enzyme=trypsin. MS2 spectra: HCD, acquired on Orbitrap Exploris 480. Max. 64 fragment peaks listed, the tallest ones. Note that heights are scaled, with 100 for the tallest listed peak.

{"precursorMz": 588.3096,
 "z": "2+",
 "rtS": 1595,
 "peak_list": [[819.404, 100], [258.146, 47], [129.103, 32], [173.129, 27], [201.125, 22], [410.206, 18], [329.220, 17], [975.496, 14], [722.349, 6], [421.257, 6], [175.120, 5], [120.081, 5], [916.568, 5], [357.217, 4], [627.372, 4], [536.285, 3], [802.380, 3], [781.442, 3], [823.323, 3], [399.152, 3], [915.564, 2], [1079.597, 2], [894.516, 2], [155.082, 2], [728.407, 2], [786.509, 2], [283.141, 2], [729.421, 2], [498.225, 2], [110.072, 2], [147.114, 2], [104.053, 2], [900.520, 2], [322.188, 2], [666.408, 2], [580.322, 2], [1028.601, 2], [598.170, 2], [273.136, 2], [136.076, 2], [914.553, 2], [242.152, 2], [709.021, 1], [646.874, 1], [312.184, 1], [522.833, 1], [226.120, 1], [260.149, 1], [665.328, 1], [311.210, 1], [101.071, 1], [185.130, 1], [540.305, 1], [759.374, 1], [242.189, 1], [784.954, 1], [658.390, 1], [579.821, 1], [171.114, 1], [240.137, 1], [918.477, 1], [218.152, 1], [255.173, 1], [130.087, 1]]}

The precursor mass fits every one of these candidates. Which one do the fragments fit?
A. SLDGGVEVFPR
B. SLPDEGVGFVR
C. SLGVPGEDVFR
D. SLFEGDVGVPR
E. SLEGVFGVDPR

The answer is C, SLGVPGEDVFR.

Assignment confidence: 99%
Peak labels: imm(F) (120.081), int(PG) (155.082), int(LG) (171.114), a2 (173.129), y1 (175.120), b2 (201.125), b3-18 (240.137), b3 (258.146), y2 (322.188), a4 (329.220), b4 (357.217), int(PGED) (399.152), y7^2+ (410.206), y3 (421.257), int(PGEDV) (498.225), y4 (536.285), y5 (665.328), y6 (722.349), y7-17 (802.380), y7 (819.404), y8 (918.477), y9 (975.496)